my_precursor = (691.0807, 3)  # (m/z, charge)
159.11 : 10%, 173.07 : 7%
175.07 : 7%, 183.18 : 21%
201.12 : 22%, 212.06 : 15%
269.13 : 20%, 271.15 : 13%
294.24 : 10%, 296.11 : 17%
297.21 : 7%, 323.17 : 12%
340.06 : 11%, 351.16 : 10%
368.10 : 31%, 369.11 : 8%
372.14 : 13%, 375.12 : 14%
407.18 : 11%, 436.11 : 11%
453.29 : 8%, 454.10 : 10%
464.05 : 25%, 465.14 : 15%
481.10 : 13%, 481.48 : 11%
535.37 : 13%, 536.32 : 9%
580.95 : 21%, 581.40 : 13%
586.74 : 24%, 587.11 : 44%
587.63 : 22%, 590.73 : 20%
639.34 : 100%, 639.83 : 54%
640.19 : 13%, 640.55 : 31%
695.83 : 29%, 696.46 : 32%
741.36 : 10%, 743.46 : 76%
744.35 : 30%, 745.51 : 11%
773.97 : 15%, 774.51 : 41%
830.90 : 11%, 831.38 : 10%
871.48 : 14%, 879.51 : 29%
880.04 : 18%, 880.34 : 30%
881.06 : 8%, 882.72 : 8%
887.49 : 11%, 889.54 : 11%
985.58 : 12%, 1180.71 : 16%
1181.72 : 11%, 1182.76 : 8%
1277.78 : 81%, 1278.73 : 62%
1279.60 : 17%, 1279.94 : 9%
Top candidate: ISIPNGVLPPVLKPGVDISR 0.99
Modified residues: none | Elemental formula: C95H163N25O26 | Theoretical neutral mass: 2070.2201 Da | Cleavages seen: 11 of 19 | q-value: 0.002 | Observed mass: 2070.220 Da
Explained peaks: y12++ = 639.34, y12 = 1277.78, y7 = 743.46, y12 iso1 = 1278.73, y17+++ = 587.11, y7 iso1 = 744.35, y13++ = 695.83, y17++ = 879.51, b2 = 201.12, b2-H2O = 183.18, y11++ = 590.73, y11 = 1180.71, y15++ = 773.97, y8 = 871.48, y3 = 375.12, b11-H2O++ = 535.37, y11 iso1 = 1181.72, y16++ = 830.90, a2 = 173.07, y1 = 175.07

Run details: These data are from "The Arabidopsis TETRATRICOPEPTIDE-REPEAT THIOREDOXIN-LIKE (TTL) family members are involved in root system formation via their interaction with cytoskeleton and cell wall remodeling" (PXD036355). Material from Arabidopsis thaliana was analysed. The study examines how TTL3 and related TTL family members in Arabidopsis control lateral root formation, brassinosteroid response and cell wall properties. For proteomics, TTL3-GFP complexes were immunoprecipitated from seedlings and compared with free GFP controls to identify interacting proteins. Sample conditions: material: seedlings (2-week-old); extract: anti-GFP immunoprecipitate. The proteins underwent trypsin digestion. The measurements were made on Orbitrap Fusion. Fragment m/z values are accurate only to about 0.5.